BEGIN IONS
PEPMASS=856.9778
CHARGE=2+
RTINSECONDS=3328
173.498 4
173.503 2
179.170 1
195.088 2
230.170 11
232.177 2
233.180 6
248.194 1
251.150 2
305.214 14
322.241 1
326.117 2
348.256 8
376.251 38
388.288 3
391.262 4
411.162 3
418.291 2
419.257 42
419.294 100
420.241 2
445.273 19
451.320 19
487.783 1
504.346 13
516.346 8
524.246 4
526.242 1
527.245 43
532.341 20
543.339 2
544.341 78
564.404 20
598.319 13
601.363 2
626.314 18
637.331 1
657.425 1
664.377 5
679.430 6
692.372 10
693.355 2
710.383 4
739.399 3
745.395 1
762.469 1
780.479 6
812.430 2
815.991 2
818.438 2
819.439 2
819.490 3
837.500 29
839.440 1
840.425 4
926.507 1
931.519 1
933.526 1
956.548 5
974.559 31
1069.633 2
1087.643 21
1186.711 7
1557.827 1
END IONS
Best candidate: [+304.2071]-DVGYHGSEIK[+304.2071] [very high, 98%]
Modified residues: a TMTpro tag on the N-terminus and a TMTpro tag on K10 | Chemical formula: C64[13C]14H123N15[15N]4O23 | Theoretical neutral mass: 1711.9390 Da | Precursor mass error: +1.2 ppm | Intensity explained: 27% | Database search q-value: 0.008 | Protein: Arylsulfatase J (Arsj, A0A8I6GJP1) | Species: Rattus norvegicus | Residues the ladder does not order: V2-Y4, S7-E8
Explained peaks: 419.26 -> y5++; 974.56 -> y6; 837.50 -> y5; 564.40 -> y2; 451.32 -> y1; 305.21 -> intact tag; 780.48 -> y4; 956.55 -> y6-H2O; 739.40 -> b4; 819.49 -> y5-H2O; 411.16 -> HGSE internal; 420.24 -> b1; 487.78 -> y6++; 762.47 -> y4-H2O

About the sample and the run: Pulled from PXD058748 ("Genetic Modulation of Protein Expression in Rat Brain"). Sample: Rattus norvegicus. Digestion was done with trypsin. Recorded with HCD fragmentation (instrument: Orbitrap Fusion).